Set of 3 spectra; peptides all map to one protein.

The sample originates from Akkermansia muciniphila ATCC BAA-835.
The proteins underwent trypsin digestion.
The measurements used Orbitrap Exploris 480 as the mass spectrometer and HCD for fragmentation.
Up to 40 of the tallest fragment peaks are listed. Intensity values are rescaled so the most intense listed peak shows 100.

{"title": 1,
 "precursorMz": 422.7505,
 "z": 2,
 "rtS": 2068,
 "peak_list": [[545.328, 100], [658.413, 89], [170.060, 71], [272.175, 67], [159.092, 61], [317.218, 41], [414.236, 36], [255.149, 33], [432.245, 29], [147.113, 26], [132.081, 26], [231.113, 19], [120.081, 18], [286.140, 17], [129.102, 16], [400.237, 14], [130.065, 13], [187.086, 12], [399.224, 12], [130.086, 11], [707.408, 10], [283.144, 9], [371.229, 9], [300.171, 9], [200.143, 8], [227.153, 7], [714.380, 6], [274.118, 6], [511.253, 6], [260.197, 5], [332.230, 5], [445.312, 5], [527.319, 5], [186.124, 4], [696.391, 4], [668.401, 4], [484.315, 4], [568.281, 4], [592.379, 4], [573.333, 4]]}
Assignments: 147.113 (y1 +K); 260.197 (y2 +L); 317.218 (y3 +G); 432.245 (y4 +D); 545.328 (y5 +L); 658.413 (y6 +I); 300.171 (b2 +WI); 129.102 (y1-H2O); 130.086 (y1-NH3); 527.319 (y5-H2O); 272.175 (a2); 414.236 (precursor-NH3++); 286.140 (internal LDG); 399.224 (internal ILDG); 159.092 (imm W)
Rank 1: WILDGLK
Probability: 0.99

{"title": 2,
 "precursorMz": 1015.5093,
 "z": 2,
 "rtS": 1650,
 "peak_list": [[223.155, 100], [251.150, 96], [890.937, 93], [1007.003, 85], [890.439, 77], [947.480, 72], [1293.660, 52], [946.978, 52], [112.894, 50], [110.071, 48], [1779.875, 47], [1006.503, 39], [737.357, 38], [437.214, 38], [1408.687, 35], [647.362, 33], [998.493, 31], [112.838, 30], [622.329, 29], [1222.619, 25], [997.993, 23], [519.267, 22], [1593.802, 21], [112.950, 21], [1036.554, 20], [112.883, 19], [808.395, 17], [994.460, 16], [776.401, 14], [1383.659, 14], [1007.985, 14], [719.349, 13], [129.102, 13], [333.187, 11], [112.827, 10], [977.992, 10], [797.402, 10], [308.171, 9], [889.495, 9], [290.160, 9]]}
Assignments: 333.187 (y3 +TRG); 519.267 (y4 +W); 647.362 (y5 +K); 776.401 (y6 +E); 889.495 (y7 +L); 1036.554 (y8 +F); 1222.619 (y10 +GE); 1293.660 (y11 +A); 1408.687 (y12 +D); 1593.802 (y14 +GK); 797.402 (y14++); 1779.875 (y16 +GE); 890.439 (y16++); 946.978 (y17++ +I); 251.150 (b2 +HI); 308.171 (b3 +G); 437.214 (b4 +E); 622.329 (b6 +GK); 737.357 (b7 +D); 808.395 (b8 +A); 994.460 (b10 +GE); 1383.659 (b13 +FLE); 977.992 (b17++); 290.160 (b3-H2O); 719.349 (b7-H2O); 890.937 (b16-H2O++); 223.155 (a2); 1006.503 (precursor-H2O++); 1007.003 (precursor-NH3++); 110.071 (imm H); 947.480 (y17++ iso1)
Rank 1: HIGEGKDAGEFLEKWTRG
Probability: 0.99

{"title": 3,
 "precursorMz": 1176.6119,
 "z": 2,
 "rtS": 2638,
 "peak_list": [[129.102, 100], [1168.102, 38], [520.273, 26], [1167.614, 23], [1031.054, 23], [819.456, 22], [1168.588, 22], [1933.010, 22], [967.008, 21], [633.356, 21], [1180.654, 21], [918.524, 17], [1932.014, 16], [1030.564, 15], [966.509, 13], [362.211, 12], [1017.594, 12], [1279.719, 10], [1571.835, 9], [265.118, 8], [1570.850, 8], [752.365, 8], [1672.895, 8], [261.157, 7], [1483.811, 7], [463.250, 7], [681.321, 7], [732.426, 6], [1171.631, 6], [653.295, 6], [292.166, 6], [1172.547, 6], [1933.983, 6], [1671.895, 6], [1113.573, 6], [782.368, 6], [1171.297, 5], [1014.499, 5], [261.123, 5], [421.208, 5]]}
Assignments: 261.157 (y3 +GGK); 463.250 (y5 +TT); 520.273 (y6 +G); 633.356 (y7 +L); 732.426 (y8 +V); 819.456 (y9 +S); 918.524 (y10 +V); 1017.594 (y11 +V); 1180.654 (y12 +Y); 1279.719 (y13 +V); 1483.811 (y15 +GF); 1570.850 (y16 +S); 1671.895 (y17 +T); 1932.014 (y19 +PY); 966.509 (y19++); 1030.564 (y20++ +K); 421.208 (b3 +EYK); 681.321 (b5 +PY); 782.368 (b6 +T); 1172.547 (b10); 129.102 (y1-H2O); 265.118 (a2); 1167.614 (precursor-H2O++); 1168.102 (precursor-NH3++); 261.123 (internal PY); 292.166 (internal YK); 653.295 (internal PYTSGF); 967.008 (y19++ iso1); 1672.895 (y17 iso1); 1933.010 (y19 iso1)
Rank 1: EYKPYTSGFVYVVSVLGTTGGK
Probability: 0.99

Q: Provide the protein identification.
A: Tryptophan synthase alpha chain (trpA, B2ULH0).

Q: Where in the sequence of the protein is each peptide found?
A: WILDGLK (85-91), EYKPYTSGFVYVVSVLGTTGGK (169-190), HIGEGKDAGEFLEKWTRG (245-262).

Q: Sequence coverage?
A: The peptides include 47 of the 262 residues of the protein (18%).